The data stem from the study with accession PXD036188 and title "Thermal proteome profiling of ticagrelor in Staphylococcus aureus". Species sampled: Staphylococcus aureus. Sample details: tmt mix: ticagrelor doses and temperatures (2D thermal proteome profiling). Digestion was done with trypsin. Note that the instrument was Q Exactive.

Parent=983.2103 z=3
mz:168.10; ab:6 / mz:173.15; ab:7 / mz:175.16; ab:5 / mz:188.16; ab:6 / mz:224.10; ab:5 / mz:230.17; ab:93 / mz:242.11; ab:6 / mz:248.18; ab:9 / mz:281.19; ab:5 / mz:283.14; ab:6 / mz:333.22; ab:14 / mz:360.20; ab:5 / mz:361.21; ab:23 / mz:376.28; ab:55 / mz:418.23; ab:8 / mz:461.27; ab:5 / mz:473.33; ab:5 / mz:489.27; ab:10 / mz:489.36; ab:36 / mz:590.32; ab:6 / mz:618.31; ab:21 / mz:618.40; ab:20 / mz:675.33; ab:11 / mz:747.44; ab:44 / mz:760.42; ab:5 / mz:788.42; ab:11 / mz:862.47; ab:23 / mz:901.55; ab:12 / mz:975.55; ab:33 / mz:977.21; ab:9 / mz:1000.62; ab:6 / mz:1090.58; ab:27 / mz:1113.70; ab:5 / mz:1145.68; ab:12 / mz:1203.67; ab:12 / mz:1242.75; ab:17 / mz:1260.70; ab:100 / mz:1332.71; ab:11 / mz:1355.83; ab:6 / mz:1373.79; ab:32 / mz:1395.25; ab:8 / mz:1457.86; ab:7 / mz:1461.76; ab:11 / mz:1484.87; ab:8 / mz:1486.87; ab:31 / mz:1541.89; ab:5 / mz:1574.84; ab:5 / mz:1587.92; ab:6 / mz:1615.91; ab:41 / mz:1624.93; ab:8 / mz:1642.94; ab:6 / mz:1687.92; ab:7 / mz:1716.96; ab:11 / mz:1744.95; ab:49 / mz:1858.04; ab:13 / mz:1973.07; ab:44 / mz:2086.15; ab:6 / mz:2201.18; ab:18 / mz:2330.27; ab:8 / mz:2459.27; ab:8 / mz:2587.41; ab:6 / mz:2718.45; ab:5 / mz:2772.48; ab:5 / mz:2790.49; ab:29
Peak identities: {"376.28": "y1 +K(tmt)", "489.36": "y2 +L", "618.40": "y3 +E", "747.44": "y4 +E", "862.47": "y5 +D", "975.55": "y6 +L", "1090.58": "y7 +D", "1203.67": "y8 +I", "1332.71": "y9 +E", "1461.76": "y10 +E", "1574.84": "y11 +L", "1687.92": "y12 +L", "2587.41": "y19", "361.21": "b1 +(tmt)-M", "418.23": "b2 +G", "489.27": "b3 +A", "618.31": "b4 +E", "675.33": "b5 +G", "788.42": "b6 +I", "1145.68": "b7 +K(tmt)", "1260.70": "b8 +D", "1373.79": "b9 +L", "1486.87": "b10 +L", "1615.91": "b11 +E", "1744.95": "b12 +E", "1858.04": "b13 +I", "1973.07": "b14 +D", "2086.15": "b15 +L", "2201.18": "b16 +D", "2459.27": "b18 +EE", "333.22": "a1", "461.27": "a3", "590.32": "a4", "760.42": "a6", "1587.92": "a11", "1716.96": "a12", "977.21": "precursor-H2O+++", "230.17": "intact tag"}
Top candidate: (tmt)-MGAEGIK(tmt)DLLEEIDLDEELK(tmt)
Estimated confidence: 99%
Modifications: a TMT 6/10/11-plex tag on the N-terminus, a TMT 6/10/11-plex tag on K7 and a TMT 6/10/11-plex tag on K20
Molecular formula: C121[13C]12H222N25[15N]3O43S
Theoretical neutral mass: 2946.6080 Da
Precursor mass error: +0.4 ppm
Bonds covered: 19 of 19
Neutral mass: 2946.609 Da
Order taken from the database: none